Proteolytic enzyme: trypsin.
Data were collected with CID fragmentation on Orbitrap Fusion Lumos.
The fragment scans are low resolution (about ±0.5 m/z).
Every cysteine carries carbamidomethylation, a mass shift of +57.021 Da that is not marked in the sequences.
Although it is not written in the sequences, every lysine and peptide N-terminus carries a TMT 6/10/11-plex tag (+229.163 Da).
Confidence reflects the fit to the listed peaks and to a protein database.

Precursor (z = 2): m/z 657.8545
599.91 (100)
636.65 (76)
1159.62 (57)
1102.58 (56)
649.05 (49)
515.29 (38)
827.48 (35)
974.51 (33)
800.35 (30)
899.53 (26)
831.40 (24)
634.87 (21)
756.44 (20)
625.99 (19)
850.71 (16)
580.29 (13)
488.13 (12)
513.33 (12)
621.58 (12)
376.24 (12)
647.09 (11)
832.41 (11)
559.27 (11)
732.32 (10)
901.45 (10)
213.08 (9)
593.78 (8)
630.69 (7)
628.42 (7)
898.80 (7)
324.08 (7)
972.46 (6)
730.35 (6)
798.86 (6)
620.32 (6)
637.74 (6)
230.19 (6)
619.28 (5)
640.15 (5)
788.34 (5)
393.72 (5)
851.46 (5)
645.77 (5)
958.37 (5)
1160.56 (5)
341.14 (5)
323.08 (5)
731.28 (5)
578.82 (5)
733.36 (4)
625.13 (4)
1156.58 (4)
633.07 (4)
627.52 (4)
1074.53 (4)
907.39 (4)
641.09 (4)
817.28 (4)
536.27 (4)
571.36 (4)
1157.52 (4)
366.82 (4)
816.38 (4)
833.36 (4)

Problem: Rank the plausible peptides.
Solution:
1. IGDLQAFQGH, firm

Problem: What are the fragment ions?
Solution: 213.08 -> y2 | 341.14 -> y3 | 488.13 -> y4 | 559.27 -> y5 | 800.35 -> y7 | 972.46 -> y9 | 515.29 -> b3 | 628.42 -> b4 | 756.44 -> b5 | 827.48 -> b6 | 974.51 -> b7 | 1102.58 -> b8 | 1159.62 -> b9 | 323.08 -> y3-H2O | 324.08 -> y3-NH3 | 649.05 -> p-H2O 2+ | 1160.56 -> b9 isotope

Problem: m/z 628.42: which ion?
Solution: Identity of m/z 628.42: b4 - the first 4 residues (IGDL), charge 1+.

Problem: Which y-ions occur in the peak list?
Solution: y2, y3, y4, y5, y7 and y9.